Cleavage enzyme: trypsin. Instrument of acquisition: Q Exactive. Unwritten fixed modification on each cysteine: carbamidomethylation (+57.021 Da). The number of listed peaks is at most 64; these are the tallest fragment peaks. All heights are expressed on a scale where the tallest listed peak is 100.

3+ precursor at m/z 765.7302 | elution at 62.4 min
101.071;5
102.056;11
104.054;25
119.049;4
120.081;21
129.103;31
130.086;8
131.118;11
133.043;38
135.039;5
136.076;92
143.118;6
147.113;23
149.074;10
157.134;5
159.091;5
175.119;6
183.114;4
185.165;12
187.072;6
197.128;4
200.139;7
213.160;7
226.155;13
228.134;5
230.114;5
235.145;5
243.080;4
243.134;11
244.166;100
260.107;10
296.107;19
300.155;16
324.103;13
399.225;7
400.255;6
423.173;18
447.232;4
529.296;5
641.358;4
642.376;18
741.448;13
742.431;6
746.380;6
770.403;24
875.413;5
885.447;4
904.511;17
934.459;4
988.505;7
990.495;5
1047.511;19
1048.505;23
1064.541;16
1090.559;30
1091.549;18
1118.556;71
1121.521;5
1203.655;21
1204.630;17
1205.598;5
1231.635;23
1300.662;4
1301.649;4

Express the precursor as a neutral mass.
Subtract 1.00728 from the m/z and multiply the result by 3: 2294.169 Da.

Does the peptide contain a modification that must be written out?
No modifications to list.

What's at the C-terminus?
The residue is lysine (K).

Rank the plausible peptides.
ILREEEYGGALCYVIEGVPK [0.99]

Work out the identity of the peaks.
147.113 y1 | 244.166 y2 | 400.255 y4 | 529.296 y5 | 642.376 y6 | 741.448 y7 | 904.511 y8 | 1064.541 y9 | 1091.549 y19(2+) | 641.358 b5 | 770.403 b6 | 990.495 b8 | 1047.511 b9 | 1118.556 b10 | 1231.635 b11 | 129.103 y1-H2O | 130.086 y1-NH3 | 226.155 y2-H2O | 1090.559 a10 | 185.165 int. VI-CO | 187.072 int. EG | 197.128 int. VP | 213.160 int. VI | 243.134 int. IE | 296.107 int. CY-CO | 300.155 int. IEG | 324.103 int. CY | 399.225 int. VIEG | 423.173 int. CYV | 102.056 imm. E | 133.043 imm. C(cam) | 136.076 imm. Y

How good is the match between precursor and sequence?
We calculate m/z 765.7278, so the error is +3.1 ppm.

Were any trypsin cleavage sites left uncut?
Number missed: 1, directly after R3.

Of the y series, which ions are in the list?
y1, y2, y4, y5, y6, y7, y8, y9 and y19.